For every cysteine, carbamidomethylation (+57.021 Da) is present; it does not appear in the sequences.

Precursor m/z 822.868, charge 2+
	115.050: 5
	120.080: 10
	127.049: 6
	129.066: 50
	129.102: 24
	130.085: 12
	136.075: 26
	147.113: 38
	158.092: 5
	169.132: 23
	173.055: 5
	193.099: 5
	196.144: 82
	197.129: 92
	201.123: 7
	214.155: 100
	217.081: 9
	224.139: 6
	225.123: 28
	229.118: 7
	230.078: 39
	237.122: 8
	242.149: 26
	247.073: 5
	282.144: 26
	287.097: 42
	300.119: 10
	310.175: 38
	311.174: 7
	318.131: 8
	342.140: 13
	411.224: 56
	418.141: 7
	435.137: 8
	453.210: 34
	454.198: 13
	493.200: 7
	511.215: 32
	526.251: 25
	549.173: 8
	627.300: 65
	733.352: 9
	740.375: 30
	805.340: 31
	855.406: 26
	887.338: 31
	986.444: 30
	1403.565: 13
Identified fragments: {"147.113": "y1", "310.175": "y2", "411.224": "y3", "526.251": "y4", "627.300": "y5", "740.375": "y6", "855.406": "y7", "986.444": "y8", "1403.565": "y13", "242.149": "b2", "129.102": "y1-H2O", "130.085": "y1-NH3", "224.139": "b2-H2O", "225.123": "b2-NH3", "282.144": "b3-NH3", "453.210": "b5-H2O", "454.198": "b5-NH3", "511.215": "b6-NH3", "887.338": "b9-H2O", "214.155": "a2", "115.050": "int GG", "173.055": "int GD", "201.123": "int DI-CO", "217.081": "int TD", "229.118": "int DI", "230.078": "int GGD", "247.073": "int MD", "287.097": "int GGDG", "300.119": "int TDT-H2O", "318.131": "int TDT", "435.137": "int DGMM", "136.075": "imm Y"}
What it could be:
#1 QIGGDGMMDITDTYK (99%)
Calculated mass: 1643.7171 Da
Matched intensity: 69%
Backbone bonds with an ion: 9 of 14
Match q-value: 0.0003
Protein match: Coagulation factor XIII A chain (F13A1, P00488)
Location: 469-483
Protein's organism: Homo sapiens
Observed mass: 1643.721 Da
Stretches of unproven order: Q1-I2, G3-M7

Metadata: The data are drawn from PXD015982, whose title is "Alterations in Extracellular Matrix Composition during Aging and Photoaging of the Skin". Species: Homo sapiens. Sample details: material: skin, forearm (sun-exposed); extract: cellular fraction (NaCl/CHAPS). enzyme=trypsin. The mass spectrometer was LTQ Orbitrap Velos.